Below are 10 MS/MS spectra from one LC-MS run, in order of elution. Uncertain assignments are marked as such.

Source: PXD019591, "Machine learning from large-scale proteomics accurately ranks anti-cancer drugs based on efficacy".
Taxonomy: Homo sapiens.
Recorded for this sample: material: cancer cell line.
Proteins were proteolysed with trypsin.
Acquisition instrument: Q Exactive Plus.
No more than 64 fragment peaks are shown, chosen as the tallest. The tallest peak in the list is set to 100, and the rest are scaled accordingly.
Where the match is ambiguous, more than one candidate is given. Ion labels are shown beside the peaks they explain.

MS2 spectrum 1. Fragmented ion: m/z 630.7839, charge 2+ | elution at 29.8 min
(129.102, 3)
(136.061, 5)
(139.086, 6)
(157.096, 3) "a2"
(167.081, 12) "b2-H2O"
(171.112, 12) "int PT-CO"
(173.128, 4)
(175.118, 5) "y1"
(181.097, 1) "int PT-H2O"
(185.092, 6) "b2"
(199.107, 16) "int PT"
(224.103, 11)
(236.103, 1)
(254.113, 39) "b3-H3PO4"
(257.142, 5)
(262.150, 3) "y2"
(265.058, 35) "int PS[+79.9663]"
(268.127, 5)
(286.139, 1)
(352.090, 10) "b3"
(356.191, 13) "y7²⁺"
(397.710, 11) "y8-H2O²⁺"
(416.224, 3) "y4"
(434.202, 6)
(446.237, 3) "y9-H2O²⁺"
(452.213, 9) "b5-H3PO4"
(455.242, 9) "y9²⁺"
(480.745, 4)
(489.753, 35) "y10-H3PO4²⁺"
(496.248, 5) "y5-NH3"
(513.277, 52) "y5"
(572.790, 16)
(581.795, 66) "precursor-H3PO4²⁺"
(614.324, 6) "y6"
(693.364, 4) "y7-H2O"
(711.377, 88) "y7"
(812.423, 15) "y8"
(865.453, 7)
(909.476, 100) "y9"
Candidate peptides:
#1 SPS[+79.9663]PTPTPGPSR: 95%
#2 S[+79.9663]PSPTPTPGPSR: 5%
The peaks do not settle the modification site.
Cleavages seen: 9 of 11; Source protein: Histone H3-like centromeric protein A (CENPA, P49450); Residues: 17-28

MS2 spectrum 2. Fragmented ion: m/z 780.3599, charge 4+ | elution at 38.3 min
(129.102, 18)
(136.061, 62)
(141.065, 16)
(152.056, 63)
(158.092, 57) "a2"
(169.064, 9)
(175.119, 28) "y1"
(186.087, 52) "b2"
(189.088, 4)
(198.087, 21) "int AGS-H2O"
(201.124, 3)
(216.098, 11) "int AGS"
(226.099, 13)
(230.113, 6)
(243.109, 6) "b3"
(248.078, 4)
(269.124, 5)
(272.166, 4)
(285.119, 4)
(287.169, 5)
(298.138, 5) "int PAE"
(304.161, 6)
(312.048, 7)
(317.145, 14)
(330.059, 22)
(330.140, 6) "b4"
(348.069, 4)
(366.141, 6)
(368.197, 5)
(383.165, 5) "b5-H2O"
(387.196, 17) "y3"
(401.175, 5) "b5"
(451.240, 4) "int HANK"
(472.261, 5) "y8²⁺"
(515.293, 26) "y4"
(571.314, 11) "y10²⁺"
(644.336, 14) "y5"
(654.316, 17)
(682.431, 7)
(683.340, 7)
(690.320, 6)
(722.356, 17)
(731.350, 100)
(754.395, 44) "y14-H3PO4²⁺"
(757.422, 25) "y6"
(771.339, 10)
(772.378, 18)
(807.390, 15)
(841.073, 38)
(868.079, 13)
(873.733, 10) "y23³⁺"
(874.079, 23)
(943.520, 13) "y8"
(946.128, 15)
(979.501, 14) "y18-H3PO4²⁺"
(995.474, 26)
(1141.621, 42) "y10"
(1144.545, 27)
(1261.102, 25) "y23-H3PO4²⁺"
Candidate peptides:
#1 NAGSAVTMSDEHANKPAES[+79.9663]PTSVLEKPDR: 99%
Cleavages seen: 12 of 28; Source protein: Zinc finger protein 407 (ZNF407, Q9C0G0); Residues: 934-962

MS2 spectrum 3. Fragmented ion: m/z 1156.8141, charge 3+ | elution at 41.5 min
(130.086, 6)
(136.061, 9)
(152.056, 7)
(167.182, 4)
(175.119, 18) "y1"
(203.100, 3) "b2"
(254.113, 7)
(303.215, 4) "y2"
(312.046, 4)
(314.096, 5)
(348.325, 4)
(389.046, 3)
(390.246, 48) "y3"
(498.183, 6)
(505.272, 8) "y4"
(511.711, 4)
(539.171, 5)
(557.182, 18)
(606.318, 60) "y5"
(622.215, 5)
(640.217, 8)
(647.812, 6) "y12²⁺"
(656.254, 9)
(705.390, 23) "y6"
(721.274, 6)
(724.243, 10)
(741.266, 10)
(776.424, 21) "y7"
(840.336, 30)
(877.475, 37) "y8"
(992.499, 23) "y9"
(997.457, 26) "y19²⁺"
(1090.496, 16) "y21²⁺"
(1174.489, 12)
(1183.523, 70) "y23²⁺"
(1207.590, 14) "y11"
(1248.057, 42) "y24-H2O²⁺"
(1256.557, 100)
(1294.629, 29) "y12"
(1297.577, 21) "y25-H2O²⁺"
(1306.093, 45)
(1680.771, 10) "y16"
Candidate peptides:
#1 TTS[+79.9663]EDNEVFGEADANQNNGTSSQDTAVTDSKR: 55%
#2 TT[+79.9663]SEDNEVFGEADANQNNGTSSQDTAVTDSKR: 25%
#3 T[+79.9663]TSEDNEVFGEADANQNNGTSSQDTAVTDSKR: 15%
The peaks do not settle the modification site.
Source protein: Myelin basic protein (MBP, P02686); Residues: 38-69

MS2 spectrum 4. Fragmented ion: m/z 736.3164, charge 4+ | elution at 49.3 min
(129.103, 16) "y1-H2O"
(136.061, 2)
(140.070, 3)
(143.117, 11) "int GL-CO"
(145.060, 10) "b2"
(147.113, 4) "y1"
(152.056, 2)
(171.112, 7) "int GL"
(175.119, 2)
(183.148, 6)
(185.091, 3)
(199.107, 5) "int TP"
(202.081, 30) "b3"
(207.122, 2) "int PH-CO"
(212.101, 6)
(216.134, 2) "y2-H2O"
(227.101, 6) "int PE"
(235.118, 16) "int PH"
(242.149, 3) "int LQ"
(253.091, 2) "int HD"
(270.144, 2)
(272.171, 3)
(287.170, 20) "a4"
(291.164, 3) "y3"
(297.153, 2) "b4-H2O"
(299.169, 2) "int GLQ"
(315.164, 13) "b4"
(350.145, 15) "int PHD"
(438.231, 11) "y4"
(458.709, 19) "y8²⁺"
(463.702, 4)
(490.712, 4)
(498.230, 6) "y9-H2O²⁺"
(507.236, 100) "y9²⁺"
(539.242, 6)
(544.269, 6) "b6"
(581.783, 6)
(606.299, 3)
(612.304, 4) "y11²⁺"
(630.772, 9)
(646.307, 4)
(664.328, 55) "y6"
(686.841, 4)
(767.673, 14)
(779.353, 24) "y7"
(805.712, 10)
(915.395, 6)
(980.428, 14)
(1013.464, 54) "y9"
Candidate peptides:
#1 SGGLQTPEC[+57.0215]LS[+79.9663]REGS[+79.9663]PIPHDPEFGSK: 70%
#2 SGGLQT[+79.9663]PEC[+57.0215]LSREGS[+79.9663]PIPHDPEFGSK: 20%
#3 anything else: 10%
The peaks do not settle the modification site.
Source protein: Forkhead box protein K1 (FOXK1, P85037); Residues: 431-456

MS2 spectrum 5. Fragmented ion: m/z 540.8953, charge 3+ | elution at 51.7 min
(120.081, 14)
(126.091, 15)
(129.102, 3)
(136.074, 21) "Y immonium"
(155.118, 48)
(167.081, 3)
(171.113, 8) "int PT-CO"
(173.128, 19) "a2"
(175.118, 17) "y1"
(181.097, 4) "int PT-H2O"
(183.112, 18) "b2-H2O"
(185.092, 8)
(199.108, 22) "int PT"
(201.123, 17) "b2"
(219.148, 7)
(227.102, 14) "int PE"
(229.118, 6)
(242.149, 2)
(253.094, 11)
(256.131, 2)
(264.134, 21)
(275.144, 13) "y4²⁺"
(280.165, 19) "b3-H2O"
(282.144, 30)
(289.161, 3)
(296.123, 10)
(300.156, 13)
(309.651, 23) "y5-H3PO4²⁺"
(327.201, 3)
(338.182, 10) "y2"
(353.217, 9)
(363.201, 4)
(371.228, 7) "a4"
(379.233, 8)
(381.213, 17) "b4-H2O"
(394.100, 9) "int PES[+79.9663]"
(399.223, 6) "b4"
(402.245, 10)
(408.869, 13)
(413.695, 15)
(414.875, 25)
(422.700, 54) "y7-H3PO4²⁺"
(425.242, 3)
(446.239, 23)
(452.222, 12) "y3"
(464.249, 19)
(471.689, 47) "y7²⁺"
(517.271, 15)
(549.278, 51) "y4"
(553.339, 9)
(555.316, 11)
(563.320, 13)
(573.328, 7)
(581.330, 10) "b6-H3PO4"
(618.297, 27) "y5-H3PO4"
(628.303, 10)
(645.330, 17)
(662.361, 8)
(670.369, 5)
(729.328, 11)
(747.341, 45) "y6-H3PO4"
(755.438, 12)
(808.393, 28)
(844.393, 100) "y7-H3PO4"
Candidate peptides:
#1 SLPTT[+79.9663]VPES[+79.9663]PNYR: 80%
#2 S[+79.9663]LPTTVPES[+79.9663]PNYR: 10%
#3 SLPT[+79.9663]TVPES[+79.9663]PNYR: 5%
The peaks do not settle the modification site.
Source protein: La-related protein 1 (LARP1, Q6PKG0); Residues: 766-778

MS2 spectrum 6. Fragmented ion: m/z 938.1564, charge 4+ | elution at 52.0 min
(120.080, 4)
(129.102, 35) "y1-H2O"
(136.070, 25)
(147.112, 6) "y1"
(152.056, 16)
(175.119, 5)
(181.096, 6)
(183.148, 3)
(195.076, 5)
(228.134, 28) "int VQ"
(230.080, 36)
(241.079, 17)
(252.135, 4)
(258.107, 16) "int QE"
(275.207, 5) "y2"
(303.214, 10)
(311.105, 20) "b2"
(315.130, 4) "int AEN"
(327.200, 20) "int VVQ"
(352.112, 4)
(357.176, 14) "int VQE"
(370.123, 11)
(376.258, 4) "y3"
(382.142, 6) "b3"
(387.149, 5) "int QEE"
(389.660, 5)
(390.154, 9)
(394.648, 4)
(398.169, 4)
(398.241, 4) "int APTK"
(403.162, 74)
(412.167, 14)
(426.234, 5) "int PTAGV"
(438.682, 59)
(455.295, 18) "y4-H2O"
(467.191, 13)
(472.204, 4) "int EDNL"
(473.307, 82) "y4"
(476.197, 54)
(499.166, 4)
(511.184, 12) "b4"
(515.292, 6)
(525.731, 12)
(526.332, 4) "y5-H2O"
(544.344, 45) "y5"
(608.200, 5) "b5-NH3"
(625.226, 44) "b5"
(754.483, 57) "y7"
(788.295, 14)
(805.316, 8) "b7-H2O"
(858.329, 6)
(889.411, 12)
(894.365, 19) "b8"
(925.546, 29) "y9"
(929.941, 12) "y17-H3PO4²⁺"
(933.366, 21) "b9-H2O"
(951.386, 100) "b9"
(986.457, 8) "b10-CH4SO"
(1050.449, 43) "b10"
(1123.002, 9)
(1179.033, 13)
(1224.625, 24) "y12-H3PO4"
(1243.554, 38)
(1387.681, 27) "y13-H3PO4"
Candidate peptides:
#1 YM[+15.9949]AENPTAGVVQEEEEDNLEYDS[+79.9663]DGNPIAPTKK: 99%
Cleavages seen: 14 of 32; Source protein: ATP-dependent RNA helicase DDX42 (DDX42, Q86XP3); Residues: 163-195

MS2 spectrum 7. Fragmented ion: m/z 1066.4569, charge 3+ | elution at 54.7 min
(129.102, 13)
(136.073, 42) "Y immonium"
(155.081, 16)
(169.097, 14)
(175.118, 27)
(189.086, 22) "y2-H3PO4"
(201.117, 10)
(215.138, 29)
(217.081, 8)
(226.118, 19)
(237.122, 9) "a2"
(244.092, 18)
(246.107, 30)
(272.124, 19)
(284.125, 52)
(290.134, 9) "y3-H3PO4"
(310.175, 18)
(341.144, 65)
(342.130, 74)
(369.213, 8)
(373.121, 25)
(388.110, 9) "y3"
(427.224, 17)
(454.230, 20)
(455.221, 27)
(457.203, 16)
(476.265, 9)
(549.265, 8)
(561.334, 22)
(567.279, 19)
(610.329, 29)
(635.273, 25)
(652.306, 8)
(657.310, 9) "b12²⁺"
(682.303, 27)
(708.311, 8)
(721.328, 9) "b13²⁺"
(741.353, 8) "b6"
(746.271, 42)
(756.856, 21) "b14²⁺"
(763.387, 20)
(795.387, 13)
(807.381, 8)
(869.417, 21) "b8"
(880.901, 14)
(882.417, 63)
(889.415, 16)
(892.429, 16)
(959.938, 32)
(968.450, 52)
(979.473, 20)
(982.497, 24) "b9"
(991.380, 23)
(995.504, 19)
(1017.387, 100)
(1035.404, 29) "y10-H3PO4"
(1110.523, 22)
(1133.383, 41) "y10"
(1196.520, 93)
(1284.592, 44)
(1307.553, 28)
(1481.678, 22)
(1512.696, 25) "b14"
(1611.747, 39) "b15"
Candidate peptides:
#1 YTELPHGAISEDQAVGPADIPC[+57.0215]DSTGQTS[+79.9663]T: 45%
#2 YTELPHGAISEDQAVGPADIPC[+57.0215]DSTGQT[+79.9663]ST: 30%
#3 YTELPHGAISEDQAVGPADIPC[+57.0215]DS[+79.9663]TGQTST: 10%
#4 YTELPHGAISEDQAVGPADIPC[+57.0215]DST[+79.9663]GQTST: 5%
The peaks do not settle the modification site.
Source protein: dCTP pyrophosphatase 1 (DCTPP1, Q9H773); Residues: 141-170

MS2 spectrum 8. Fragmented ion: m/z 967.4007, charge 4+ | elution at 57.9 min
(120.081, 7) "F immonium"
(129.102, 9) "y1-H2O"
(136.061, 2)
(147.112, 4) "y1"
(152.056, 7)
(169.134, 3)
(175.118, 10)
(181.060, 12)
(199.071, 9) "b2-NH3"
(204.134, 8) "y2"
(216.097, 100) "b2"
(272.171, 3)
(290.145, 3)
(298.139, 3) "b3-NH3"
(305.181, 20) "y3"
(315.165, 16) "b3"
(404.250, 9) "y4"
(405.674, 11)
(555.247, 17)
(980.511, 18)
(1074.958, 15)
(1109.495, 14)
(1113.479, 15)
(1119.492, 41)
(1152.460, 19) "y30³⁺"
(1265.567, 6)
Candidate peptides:
#1 SQVPPFDS[+79.9663]HEVAEVGFS[+79.9663]SNDDEDKDDDVIEVTGK: 20%
#2 SQVPPFDS[+79.9663]HEVAEVGFSS[+79.9663]NDDEDKDDDVIEVTGK: 20%
#3 SQVPPFDSHEVAEVGFS[+79.9663]S[+79.9663]NDDEDKDDDVIEVTGK: 15%
#4 anything else: 45%
The peaks do not settle the modification site.

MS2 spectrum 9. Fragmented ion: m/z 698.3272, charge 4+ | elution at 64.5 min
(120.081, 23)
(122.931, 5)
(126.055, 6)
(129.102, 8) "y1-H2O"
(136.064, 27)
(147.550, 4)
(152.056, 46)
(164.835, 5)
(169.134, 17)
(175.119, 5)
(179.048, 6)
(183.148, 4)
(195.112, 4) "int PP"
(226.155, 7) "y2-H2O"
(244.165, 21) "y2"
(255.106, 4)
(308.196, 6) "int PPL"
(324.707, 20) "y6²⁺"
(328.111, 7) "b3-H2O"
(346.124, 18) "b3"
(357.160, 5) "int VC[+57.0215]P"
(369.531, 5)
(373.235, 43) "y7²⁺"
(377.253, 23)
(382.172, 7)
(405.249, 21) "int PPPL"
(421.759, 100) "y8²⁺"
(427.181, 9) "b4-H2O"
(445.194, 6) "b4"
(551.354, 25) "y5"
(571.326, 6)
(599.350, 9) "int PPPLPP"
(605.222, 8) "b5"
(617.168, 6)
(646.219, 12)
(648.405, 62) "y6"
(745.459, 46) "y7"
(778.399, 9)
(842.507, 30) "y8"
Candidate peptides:
#1 ESEVC[+57.0215]PVPTNS[+79.9663]PS[+79.9663]PPPLPPPPPLPK: 70%
#2 ESEVC[+57.0215]PVPT[+79.9663]NSPS[+79.9663]PPPLPPPPPLPK: 10%
#3 ESEVC[+57.0215]PVPT[+79.9663]NS[+79.9663]PSPPPLPPPPPLPK: 10%
The peaks do not settle the modification site.
Source protein: Zinc finger and BTB domain-containing protein 21 (ZBTB21, Q9ULJ3); Residues: 971-995

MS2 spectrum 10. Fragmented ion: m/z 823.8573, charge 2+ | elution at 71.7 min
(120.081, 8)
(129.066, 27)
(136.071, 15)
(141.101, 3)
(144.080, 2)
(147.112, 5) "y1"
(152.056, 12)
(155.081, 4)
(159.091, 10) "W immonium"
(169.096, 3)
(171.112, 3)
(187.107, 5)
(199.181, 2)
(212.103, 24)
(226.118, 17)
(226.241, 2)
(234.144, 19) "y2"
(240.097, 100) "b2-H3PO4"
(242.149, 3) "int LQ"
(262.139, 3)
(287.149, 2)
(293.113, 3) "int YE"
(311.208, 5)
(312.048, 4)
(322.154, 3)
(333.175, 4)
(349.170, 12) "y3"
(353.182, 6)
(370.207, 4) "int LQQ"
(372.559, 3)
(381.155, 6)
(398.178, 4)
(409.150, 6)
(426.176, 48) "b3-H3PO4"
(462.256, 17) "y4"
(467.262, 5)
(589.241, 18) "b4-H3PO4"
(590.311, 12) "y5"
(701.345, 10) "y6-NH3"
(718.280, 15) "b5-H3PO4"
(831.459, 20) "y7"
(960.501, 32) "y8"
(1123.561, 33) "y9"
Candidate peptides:
#1 [+42.0106]-S[+79.9663]QWYELQQLDSK: 99%
Cleavages seen: 8 of 11; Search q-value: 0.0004; Source protein: Signal transducer and activator of transcription 1-alpha/beta (STAT1, P42224); Residues: 2-13